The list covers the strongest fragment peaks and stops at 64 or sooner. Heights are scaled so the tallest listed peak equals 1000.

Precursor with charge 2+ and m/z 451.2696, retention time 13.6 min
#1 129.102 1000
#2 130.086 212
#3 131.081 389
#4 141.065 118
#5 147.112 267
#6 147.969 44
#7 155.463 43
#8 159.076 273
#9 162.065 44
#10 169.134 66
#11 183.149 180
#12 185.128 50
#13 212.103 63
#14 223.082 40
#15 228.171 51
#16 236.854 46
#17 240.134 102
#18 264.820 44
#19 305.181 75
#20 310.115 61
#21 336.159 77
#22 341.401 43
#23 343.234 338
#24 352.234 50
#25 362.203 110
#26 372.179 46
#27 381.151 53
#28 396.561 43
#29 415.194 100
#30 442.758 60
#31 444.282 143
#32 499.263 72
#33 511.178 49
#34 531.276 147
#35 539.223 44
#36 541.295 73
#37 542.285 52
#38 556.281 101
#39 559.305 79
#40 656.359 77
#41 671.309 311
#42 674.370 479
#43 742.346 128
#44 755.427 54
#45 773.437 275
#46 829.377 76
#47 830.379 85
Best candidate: KVTETPVK, 99%
Modifications: none; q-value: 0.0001; Species: Marchantia polymorpha; Measured neutral mass: 900.525 Da
Peak identities: 129.102 [y(1)-H2O], 674.370 [y(6)], 343.234 [y(3)], 773.437 [y(7)], 147.112 [y(1)], 130.086 [y(1)-NH3], 444.282 [y(4)], 559.305 [b(5)], 656.359 [b(6)], 541.295 [b(5)-H2O], 442.758 [precursor-NH3++], 755.427 [b(7)], 542.285 [b(5)-NH3], 228.171 [b(2)]

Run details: Sample source (organism): Marchantia polymorpha. The protease used was trypsin. Peptides were fragmented with HCD and the spectra were recorded on Orbitrap Exploris 480.